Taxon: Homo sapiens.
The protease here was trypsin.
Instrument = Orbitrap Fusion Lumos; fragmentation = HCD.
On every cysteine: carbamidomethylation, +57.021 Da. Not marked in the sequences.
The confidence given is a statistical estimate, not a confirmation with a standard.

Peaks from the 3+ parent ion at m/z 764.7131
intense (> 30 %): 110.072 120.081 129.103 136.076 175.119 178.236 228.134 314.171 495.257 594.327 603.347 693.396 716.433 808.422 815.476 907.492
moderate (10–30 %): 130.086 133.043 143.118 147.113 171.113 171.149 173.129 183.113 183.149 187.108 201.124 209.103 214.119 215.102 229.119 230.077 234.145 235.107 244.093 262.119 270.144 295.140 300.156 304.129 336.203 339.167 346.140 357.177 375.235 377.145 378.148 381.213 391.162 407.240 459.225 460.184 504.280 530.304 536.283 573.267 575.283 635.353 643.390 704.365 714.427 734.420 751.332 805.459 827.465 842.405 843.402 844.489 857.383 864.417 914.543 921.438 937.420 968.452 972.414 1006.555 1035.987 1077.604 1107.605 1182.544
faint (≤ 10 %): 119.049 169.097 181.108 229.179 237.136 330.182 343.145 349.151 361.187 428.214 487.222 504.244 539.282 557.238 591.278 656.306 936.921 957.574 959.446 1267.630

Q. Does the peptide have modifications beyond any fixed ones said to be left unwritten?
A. No, none.

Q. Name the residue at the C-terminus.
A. That is lysine (K).

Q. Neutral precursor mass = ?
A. By the relation M = (m/z − 1.00728) × 3, M is 2291.117 Da.

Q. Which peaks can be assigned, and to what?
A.
* 147.113 = y1
* 234.145 = y2
* 381.213 = y3
* 495.257 = y4
* 594.327 = y5
* 693.396 = y6
* 808.422 = y7
* 907.492 = y8
* 1006.555 = y9
* 1107.605 = y10
* 1267.630 = y11
* 228.134 = b2
* 357.177 = b3
* 504.244 = b4
* 591.278 = b5
* 704.365 = b6
* 129.103 = y1-H2O
* 130.086 = y1-NH3
* 339.167 = b3-H2O
* 487.222 = b4-NH3
* 573.267 = b5-H2O
* 314.171 = int. VVD
* 349.151 = int. NFS
* 361.187 = int. VNF
* 391.162 = int. NEF
* 428.214 = int. DVVN
* 120.081 = immonium F
* 133.043 = immonium C(cam)

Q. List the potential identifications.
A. INEFSISSFCTVVDVVNFSK [very high]

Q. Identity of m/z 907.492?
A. At m/z 907.492 the ion is y8, which denotes the last 8 residues (VDVVNFSK), charge 1+.

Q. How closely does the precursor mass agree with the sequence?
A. Computed m/z 764.7121, giving +1.3 ppm error.

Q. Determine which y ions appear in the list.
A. y1, y2, y3, y4, y5, y6, y7, y8, y9, y10 and y11.

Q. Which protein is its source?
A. Fibromodulin (FMOD, Q06828), residues 325 to 344.